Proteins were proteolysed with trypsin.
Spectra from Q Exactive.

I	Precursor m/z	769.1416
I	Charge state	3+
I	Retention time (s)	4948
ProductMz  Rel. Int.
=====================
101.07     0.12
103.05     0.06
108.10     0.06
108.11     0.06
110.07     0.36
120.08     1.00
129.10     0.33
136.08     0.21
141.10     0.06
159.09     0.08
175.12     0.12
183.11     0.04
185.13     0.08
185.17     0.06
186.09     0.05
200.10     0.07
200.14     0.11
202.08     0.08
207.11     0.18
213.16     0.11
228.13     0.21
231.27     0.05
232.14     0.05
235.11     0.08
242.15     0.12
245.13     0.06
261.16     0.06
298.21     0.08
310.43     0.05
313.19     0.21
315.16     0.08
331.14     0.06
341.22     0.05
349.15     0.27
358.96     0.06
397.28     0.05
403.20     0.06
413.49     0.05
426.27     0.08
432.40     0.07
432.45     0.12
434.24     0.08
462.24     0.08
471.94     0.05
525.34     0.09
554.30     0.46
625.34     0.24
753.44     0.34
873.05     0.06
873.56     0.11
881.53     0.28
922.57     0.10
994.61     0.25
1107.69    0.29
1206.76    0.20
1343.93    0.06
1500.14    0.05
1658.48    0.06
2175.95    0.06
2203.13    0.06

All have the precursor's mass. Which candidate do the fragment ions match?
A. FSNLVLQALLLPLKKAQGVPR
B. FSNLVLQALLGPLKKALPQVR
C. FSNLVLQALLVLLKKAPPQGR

Candidate C. Series b and y, matched ions: 6 for A, 6 for B and 13 for C.

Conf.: 0.99
Explained peaks: 175.12 -> y1; 232.14 -> y2; 554.30 -> y5; 625.34 -> y6; 753.44 -> y7; 881.53 -> y8; 994.61 -> y9; 1107.69 -> y10; 1206.76 -> y11; 873.05 -> y16²⁺; 235.11 -> b2; 349.15 -> b3; 462.24 -> b4; 331.14 -> b3-H2O; 207.11 -> a2; 434.24 -> a4; 185.13 -> int AL; 185.17 -> int LV-CO; 186.09 -> int QG; 200.10 -> int QA; 200.14 -> int KA; 202.08 -> int SN; 213.16 -> int LV; 228.13 -> int NL; 242.15 -> int LQ; 298.21 -> int ALL; 313.19 -> int LQA; 315.16 -> int SNL; 341.22 -> int VLQ; 397.28 -> int ALLV; 426.27 -> int LQAL; 101.07 -> immonium Q; 120.08 -> immonium F; 873.56 -> y16²⁺ 13C